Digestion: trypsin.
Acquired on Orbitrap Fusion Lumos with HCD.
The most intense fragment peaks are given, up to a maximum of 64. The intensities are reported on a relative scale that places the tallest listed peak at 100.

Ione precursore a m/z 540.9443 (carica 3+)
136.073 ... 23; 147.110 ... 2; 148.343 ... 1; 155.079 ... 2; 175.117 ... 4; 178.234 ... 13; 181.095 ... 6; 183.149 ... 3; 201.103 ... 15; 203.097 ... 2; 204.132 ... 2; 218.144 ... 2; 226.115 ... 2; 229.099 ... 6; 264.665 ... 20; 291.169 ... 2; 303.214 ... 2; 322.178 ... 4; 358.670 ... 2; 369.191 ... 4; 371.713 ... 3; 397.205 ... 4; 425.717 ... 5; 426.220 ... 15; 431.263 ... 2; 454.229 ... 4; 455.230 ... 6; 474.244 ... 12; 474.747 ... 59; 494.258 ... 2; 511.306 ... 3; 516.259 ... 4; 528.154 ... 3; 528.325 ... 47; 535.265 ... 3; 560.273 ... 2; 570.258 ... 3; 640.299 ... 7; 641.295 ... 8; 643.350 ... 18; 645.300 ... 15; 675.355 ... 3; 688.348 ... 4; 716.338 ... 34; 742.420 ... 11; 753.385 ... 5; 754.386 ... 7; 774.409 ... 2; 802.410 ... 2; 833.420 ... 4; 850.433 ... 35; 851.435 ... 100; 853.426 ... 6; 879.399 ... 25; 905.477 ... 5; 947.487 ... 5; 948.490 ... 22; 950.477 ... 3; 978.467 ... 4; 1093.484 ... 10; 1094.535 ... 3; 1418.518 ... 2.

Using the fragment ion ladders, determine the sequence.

Precursor: m/z 540.9443; charge: 3+; neutral mass: 1619.811 Da.

Stepping through the y ions from the C-terminus, beginning from water plus a proton (19.018):
y1 175.117: +156.099 = R
y2 303.214: +128.097 = K
y4 528.325: +225.111 = a mass that would fit P + Q
y5 643.350: +115.025 = D
y6 742.420: +99.070 = V
y7 905.477: +163.057 = Y
Mass difference, last y ion to MH+: 715.34 = residues left unassigned

With a proton (1.007) as the starting point, the b ladder from the N-terminus reads:
b ion 369.191: +368.184 = residues left unassigned
b ion 516.259: +147.068 = F
b ion 645.300: +129.041 = E
b ion 716.338: +71.038 = A
b ion 879.399: +163.061 = Y
b ion 978.467: +99.068 = V
b ion 1093.484: +115.017 = D

Sequence with mass gaps: [368.184]FEAYVD[225.111]KR.

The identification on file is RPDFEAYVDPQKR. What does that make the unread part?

Gap 368.184 -> RPD (368.181)
Gap 225.111 -> PQ (225.111)
The peptide's calculated mass is 1619.806 Da.

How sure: 0.99
What each peak is:
136.073 → imm. Y
175.117 → y1
264.665 → y4 2+
303.214 → y2
322.178 → y5 2+
358.670 → b6 2+
369.191 → b3
371.713 → y6 2+
511.306 → y4-NH3
516.259 → b4
528.325 → y4
535.265 → precursor-NH3 3+
643.350 → y5
645.300 → b5
716.338 → b6
742.420 → y6
879.399 → b7
905.477 → y7
950.477 → a8
978.467 → b8
1093.484 → b9